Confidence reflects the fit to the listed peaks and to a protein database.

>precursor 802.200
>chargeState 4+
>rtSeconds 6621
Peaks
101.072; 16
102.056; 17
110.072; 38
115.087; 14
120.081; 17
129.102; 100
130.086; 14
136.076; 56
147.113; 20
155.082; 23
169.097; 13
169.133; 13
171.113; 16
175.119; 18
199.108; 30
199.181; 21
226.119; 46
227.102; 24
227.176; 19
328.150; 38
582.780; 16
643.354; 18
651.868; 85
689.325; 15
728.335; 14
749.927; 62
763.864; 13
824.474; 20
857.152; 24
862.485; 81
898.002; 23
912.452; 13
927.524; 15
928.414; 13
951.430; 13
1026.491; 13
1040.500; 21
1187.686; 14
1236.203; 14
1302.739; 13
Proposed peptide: TPEVGPGPPPGPLSKAPQPVPPGVGELPARGPR
Assignment confidence: probable, 90%
Mods: none
Formula: C145H233N41O41
Monoisotopic mass: 3204.7408 Da
Cleavages seen: 9 of 32
Source protein: Lysine-specific demethylase 6B (KDM6B, O15054)
Neutral mass: 3204.771 Da
Fragment ions:
  101.072 immonium Q
  102.056 immonium E
  155.082 int GP
  169.097 int AP
  171.113 a(2)+
  175.119 y(1)+
  199.108 b(2)+
  226.119 int PQ
  227.102 int PE
  328.150 b(3)+
  643.354 y(13)-NH3++
  651.868 y(13)++
  749.927 y(15)++
  824.474 y(25)+++
  862.485 y(17)++
  898.002 y(18)++
  1187.686 y(24)++
  1236.203 y(25)++
  1302.739 y(13)+

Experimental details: Sample species: Homo sapiens. The sample: material: peripheral blood mononuclear cells; treatment: inflammatory stimulation plus dexamethasone; extract: nuclear proteins; method: Q Exactive LC-MS/MS. Digestion protease: trypsin. Dissociation method: HCD.